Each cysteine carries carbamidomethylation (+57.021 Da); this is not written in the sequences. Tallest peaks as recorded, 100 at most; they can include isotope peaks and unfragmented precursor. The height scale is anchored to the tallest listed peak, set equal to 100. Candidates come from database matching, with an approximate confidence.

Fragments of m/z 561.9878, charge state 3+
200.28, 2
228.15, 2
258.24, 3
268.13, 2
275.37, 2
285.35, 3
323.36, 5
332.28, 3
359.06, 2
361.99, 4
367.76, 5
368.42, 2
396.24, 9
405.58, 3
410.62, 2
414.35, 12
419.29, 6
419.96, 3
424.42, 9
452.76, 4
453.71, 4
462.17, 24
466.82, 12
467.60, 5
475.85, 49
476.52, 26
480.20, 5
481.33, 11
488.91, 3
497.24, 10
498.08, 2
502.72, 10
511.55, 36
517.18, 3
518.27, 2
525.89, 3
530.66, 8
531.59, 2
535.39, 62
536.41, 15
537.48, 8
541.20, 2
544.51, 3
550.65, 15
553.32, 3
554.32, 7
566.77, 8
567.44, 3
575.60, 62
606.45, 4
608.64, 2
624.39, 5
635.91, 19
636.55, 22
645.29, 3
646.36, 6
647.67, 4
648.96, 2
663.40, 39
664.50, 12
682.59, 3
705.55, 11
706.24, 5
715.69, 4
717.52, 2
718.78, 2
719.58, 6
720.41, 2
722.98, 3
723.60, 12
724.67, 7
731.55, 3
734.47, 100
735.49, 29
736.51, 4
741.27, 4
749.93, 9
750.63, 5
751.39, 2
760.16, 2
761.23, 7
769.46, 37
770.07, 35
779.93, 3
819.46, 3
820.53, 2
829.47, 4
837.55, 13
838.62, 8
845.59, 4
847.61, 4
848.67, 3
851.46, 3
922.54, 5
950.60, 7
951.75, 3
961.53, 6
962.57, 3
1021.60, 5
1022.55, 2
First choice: EKGVPLVNIAQPYQK (prob. 99%)
PTMs: none
Theoretical neutral mass: 1682.9356 Da
Explained intensity: 62%
Precursor neutral mass: 1682.942 Da
Ion assignments:
| m/z | ion |
|---|---|
| 275.37 | y2 |
| 535.39 | y4 |
| 663.40 | y5 |
| 734.47 | y6 |
| 847.61 | y7 |
| 424.42 | y7 2+ |
| 961.53 | y8 |
| 481.33 | y8 2+ |
| 635.91 | y11 2+ |
| 414.35 | b4 |
| 723.60 | b7 |
| 837.55 | b8 |
| 950.60 | b9 |
| 475.85 | b9 2+ |
| 1021.60 | b10 |
| 511.55 | b10 2+ |
| 575.60 | b11 2+ |
| 769.46 | b14 2+ |
| 396.24 | b4-H2O |
| 606.45 | b6-H2O |
| 466.82 | b9-H2O 2+ |
| 705.55 | b13 2+ or b7-H2O |
| 536.41 | y4 13C |
| 664.50 | y5 13C |
| 724.67 | b7 13C |
| 735.49 | y6 13C |
| 838.62 | b8 13C |
| 951.75 | b9 13C |
| 962.57 | y8 13C |
| 1022.55 | b10 13C |

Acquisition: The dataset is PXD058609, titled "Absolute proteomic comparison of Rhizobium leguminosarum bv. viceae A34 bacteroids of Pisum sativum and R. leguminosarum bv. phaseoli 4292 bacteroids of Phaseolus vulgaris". Proteolytic enzyme: trypsin. Instrument: LTQ Orbitrap, CID. Fragment tolerance: 0.5 m/z.